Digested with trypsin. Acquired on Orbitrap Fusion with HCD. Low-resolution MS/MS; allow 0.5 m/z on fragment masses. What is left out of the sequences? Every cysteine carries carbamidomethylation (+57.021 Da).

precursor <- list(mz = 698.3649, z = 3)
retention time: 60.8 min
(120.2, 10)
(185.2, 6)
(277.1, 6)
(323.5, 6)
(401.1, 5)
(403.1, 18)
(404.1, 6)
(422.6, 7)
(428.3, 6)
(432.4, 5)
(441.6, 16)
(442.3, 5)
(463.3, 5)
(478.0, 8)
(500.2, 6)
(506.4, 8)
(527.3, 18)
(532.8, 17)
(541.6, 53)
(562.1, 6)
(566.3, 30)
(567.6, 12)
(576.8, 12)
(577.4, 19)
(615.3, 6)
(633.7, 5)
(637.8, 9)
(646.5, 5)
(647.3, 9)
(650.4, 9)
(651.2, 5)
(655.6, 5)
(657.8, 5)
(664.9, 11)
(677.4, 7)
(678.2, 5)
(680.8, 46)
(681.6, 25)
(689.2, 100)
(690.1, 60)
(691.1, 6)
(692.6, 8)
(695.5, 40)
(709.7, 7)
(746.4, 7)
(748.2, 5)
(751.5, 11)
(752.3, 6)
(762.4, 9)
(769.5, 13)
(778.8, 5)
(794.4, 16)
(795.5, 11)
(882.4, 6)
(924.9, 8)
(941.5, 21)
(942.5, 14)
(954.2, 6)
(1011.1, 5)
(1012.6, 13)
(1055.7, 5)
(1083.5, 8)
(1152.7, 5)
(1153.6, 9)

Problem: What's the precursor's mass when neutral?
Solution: From (m/z − 1.00728) × 3 we get 2092.073 Da.

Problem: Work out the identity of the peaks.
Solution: 120.2 (F immonium), 403.1 (y4), 404.1 (y4+i), 428.3 (a4), 541.6 (b10(2+)), 566.3 (y5), 576.8 (b11(2+)), 650.4 (b12(2+)), 677.4 (y6-H2O), 692.6 (p-H2O(3+)), 695.5 (y6), 751.5 (b7-H2O), 752.3 (b7-H2O+i), 769.5 (b7), 794.4 (y7), 882.4 (b8), 941.5 (y8), 942.5 (y8+i), 1012.6 (y9), 1083.5 (y10), 1152.7 (b11)

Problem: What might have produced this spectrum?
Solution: VTRVEPSLQAAFVEYGGNR (99%)

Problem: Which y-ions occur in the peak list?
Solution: y4, y5, y6, y7, y8, y9 and y10.

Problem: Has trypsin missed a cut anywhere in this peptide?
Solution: 1, on the C-terminal side of R3.